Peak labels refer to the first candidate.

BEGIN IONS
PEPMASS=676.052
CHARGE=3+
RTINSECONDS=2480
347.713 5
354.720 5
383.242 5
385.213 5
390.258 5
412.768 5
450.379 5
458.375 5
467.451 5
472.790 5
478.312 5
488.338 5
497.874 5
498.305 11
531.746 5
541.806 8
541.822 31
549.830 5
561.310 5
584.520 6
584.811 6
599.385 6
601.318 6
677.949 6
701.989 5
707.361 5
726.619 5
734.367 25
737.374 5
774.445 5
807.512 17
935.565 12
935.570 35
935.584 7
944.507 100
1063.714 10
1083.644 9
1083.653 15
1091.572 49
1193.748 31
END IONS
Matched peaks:
ion	m/z
y7	734.367
y9	944.507
y10	1091.572
b5	498.305
b7²⁺	347.713
b8	807.512
b9	935.565
b10²⁺	541.822
y11-H2O²⁺	601.318
b15-H2O²⁺	774.445
Possible identities: {"LGAK[Carbamidomethyl]AVPIQFPIGSESNLK": 0.35}
Measured neutral mass: 2025.134 Da

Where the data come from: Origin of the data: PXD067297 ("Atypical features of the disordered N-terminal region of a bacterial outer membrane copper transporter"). Biological source: Caulobacter vibrioides NA1000. Sample conditions: strain: NA1000; medium: PYE. The protease used was trypsin. The data come from timsTOF Pro.